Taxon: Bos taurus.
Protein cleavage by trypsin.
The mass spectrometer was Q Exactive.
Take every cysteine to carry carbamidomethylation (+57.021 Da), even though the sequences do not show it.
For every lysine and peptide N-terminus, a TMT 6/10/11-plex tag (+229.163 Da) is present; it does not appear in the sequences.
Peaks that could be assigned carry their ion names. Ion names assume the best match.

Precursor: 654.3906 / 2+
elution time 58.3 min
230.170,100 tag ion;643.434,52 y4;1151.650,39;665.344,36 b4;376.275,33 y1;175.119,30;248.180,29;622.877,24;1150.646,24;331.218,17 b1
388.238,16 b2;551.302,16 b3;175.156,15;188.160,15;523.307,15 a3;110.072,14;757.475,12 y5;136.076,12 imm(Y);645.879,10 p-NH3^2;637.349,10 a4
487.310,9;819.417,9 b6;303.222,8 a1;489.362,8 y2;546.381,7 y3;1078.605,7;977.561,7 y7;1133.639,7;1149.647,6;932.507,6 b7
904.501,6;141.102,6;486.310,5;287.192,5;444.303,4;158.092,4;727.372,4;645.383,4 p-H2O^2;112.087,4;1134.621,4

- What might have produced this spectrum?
  TGYNPGLK
Confidence: 99%

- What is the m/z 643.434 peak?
  m/z 643.434 is identified as y4, representing the last 4 residues (PGLK), charge 1+.